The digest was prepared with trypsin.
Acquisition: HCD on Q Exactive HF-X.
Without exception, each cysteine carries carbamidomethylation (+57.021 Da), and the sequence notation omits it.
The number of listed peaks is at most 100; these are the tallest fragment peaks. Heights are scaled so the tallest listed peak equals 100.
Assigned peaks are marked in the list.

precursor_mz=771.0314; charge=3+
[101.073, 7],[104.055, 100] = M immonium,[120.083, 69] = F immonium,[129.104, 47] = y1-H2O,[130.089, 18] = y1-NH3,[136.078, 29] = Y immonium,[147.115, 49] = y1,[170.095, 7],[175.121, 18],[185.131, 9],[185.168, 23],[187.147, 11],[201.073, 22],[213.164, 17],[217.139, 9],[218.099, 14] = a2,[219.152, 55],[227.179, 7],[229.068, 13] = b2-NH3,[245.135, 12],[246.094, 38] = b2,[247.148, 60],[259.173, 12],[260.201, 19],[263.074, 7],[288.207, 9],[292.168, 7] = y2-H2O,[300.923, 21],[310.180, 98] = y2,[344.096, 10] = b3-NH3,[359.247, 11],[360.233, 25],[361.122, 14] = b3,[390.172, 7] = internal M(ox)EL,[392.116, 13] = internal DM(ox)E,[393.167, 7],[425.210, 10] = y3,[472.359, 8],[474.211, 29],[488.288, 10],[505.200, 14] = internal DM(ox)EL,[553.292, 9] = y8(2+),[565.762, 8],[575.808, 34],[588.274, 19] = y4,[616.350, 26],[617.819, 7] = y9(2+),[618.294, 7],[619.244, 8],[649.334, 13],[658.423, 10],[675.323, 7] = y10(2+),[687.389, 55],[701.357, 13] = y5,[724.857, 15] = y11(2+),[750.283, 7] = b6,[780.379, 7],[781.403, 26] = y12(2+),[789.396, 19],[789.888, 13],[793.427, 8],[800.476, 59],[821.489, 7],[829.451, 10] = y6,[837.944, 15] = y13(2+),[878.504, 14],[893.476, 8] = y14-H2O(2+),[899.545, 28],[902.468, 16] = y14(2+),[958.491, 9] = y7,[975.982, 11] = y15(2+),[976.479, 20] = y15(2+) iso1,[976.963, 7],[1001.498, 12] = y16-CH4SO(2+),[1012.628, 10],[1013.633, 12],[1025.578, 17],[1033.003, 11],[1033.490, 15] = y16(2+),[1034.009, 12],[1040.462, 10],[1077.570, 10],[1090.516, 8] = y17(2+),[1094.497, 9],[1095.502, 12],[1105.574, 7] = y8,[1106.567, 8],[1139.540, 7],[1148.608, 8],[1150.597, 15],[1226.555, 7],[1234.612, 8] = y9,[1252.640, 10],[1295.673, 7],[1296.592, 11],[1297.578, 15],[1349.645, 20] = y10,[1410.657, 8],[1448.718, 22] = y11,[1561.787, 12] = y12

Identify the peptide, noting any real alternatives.
1. MNDM(ox)ELIVDEFEKLYDYK - 99%
Likely co-fragmented peptide: DKPEAFAYDGMALVLAQEAIR (3+, m/z 770.07): y1 175.12, y2 288.21, y3 359.25, y4 488.29, y5 616.35, y6 687.39, y7 800.48, y8 899.55, y9 1012.63, b10 1094.50